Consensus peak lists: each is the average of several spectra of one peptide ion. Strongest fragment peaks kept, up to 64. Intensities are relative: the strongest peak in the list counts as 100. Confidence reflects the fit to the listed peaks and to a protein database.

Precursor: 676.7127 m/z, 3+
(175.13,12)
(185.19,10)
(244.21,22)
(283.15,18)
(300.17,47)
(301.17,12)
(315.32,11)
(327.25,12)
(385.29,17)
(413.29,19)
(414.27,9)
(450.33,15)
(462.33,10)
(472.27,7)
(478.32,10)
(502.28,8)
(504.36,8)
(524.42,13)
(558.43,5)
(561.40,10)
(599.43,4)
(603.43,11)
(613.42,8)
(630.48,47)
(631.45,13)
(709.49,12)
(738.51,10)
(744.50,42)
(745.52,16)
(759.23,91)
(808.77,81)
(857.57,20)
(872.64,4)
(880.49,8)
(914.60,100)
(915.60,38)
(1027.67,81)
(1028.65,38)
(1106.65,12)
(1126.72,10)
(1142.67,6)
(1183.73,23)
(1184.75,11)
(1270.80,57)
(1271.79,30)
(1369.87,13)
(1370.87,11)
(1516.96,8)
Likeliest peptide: ANNLVFVSGVLGLNPETRK
Reliability: very strong, 99%
Mods: none; Explained intensity: 76%; Bonds covered: 12 of 18
Peak identities: {"283.15": "b3-NH3", "300.17": "b3", "385.29": "a4", "413.29": "b4", "613.42": "y5-NH3", "630.48": "y5", "744.50": "y6", "745.52": "y6 iso1", "759.23": "y14(2+)", "808.77": "y15(2+)", "857.57": "y7", "914.60": "y8", "915.60": "y8 iso1", "1027.67": "y9", "1028.65": "y9 iso1", "1126.72": "y10", "1183.73": "y11", "1184.75": "y11 iso1", "1270.80": "y12", "1271.79": "y12 iso1", "1369.87": "y13", "1370.87": "y13 iso1", "1516.96": "y14"}

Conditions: Sampled organism(s): Zea mays. The fragmentation method was HCD. MS2 resolution: low (0.5 m/z tolerance).